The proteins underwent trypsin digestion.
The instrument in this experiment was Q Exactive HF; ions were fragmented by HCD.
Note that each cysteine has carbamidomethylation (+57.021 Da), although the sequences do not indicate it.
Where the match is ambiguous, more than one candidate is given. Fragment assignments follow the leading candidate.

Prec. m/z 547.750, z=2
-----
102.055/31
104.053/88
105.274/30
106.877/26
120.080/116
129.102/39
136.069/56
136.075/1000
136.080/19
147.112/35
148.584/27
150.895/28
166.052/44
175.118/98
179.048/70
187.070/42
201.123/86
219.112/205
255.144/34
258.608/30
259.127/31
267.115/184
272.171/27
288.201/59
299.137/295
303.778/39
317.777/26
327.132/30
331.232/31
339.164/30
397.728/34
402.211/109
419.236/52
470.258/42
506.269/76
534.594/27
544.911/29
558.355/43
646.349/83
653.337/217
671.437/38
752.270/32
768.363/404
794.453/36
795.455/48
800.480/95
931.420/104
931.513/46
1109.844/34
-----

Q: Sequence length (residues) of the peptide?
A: A total of 8 residues.

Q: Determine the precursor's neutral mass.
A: Neutral mass: 1093.485 Da; formula: (m/z − 1.00728) × 2.

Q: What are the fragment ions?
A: Y immonium at 136.075, y6 at 768.363, a2 at 299.137, y5 at 653.337, F immonium at 120.080, y3-NH3 at 402.211, y7 at 931.420, y1 at 175.118, y4 at 506.269, y3 at 419.236, b2 at 327.132

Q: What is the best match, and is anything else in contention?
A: YYDFSPFR (confidence 0.98)